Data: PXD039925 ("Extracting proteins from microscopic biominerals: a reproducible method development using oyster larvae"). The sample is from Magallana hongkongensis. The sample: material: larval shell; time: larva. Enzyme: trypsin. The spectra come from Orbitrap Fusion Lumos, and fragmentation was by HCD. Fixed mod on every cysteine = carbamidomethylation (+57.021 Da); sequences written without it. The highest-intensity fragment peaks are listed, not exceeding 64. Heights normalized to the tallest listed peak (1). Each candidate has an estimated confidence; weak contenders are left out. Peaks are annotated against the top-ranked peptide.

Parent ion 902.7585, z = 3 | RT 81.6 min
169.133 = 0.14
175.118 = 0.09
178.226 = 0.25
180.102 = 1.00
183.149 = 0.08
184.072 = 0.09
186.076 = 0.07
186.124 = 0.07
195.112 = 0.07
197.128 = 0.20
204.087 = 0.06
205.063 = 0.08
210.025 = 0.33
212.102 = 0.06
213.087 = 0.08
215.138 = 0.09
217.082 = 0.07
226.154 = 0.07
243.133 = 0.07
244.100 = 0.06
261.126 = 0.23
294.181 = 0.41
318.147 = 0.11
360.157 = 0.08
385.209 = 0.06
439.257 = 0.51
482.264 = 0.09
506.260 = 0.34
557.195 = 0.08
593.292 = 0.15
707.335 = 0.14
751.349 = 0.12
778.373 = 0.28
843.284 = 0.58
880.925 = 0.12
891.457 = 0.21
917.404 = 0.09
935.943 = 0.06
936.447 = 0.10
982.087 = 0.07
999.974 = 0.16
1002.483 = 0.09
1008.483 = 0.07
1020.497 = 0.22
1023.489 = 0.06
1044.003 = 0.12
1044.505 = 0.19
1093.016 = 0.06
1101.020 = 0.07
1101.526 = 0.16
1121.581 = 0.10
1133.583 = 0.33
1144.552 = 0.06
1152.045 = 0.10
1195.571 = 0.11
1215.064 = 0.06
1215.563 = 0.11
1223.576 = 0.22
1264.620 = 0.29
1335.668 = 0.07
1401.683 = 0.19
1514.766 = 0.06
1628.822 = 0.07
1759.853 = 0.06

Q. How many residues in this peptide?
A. It contains 24 residues.

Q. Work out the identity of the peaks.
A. 294.181 (y2), 506.260 (y4), 1133.583 (y10), 1264.620 (y11), 778.373 (y7), 261.126 (b2), 1020.497 (y9), 1223.576 (y22(2+)), 891.457 (y8), 197.128 (b2-CH4SO), 1044.505 (y18(2+) isotope), 1401.683 (y12), 1101.526 (b20(2+) isotope), 999.974 (y17-NH3(2+)), 593.292 (y5), 707.335 (y6), 1044.003 (y18(2+)), 318.147 (b3), 1215.563 (y22-NH3(2+) isotope), 936.447 (y16-NH3(2+) isotope), 1002.483 (y9-H2O), 360.157 (internal-PDF), 1628.822 (y14), 1008.483 (y17(2+)), 1101.020 (b20(2+)), 935.943 (y16-NH3(2+)), 1759.853 (y15), 1215.064 (y22-NH3(2+)), 1514.766 (y13)

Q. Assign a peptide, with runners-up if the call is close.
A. LM(+15.99)GSTNAQQMNLHMIEIANSPDFK (firm, 99%)

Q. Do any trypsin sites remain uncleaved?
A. Zero missed sites.

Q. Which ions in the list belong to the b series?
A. b2, b3 and b20.

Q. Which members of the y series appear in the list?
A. y2, y4, y5, y6, y7, y8, y9, y10, y11, y12, y13, y14, y15, y17, y18 and y22.